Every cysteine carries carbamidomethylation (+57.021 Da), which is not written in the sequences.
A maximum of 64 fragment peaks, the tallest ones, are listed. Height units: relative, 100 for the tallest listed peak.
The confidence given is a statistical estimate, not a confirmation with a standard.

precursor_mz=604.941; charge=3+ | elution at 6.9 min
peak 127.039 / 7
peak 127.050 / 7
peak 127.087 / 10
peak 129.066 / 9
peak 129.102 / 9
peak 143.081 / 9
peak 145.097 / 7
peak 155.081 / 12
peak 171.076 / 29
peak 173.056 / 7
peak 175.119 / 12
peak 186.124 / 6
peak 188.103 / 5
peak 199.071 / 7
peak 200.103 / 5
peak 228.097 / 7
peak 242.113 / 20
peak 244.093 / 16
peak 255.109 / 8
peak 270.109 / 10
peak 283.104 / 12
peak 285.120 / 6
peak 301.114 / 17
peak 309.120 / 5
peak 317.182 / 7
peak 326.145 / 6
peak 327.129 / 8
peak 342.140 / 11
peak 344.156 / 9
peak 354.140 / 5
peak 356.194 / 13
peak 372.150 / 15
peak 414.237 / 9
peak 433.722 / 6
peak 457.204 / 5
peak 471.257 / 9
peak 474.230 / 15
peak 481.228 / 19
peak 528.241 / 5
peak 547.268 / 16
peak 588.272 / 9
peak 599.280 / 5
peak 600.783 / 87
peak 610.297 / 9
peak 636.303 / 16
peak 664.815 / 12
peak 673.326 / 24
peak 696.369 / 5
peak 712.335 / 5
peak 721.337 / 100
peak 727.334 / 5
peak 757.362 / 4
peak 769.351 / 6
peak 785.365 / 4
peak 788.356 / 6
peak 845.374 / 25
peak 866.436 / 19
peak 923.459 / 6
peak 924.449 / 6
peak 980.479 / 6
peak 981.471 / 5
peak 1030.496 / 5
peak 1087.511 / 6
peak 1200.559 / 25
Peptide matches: {"GDAGAP[Oxidation]GAP[Oxidation]GGKGDAGAP[Oxidation]GER": "moderate"}
Assigned peaks:
mz,ion
175.119,y1+
474.230,y4+
673.326,y7+
788.356,y8+
845.374,y9+
1030.496,y11+
1087.511,y12+
1200.559,y13+
600.783,y13++
636.303,y14++
664.815,y15++
721.337,y16++
785.365,y18++
173.056,b2+
244.093,b3+
301.114,b4+
372.150,b5+
344.156,y3-NH3+
457.204,y4-NH3+
528.241,y5-NH3+
712.335,y16-H2O++
283.104,b4-H2O+
354.140,b5-H2O+
129.066,internal-AG
143.081,internal-P[Oxidation]G-CO
171.076,internal-P[Oxidation]G
186.124,internal-GK
200.103,internal-AGA
228.097,internal-P[Oxidation]GG
242.113,internal-GAP[Oxidation]
356.194,internal-P[Oxidation]GGK

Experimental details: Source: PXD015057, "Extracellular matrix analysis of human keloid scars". Species sampled: Homo sapiens. Conditions of this sample: material: dermis (de-epithelialized skin); extract: 4 M guanidine hydrochloride (integral ECM fraction). The protein sample was treated with trypsin for digestion. Instrument | Q Exactive.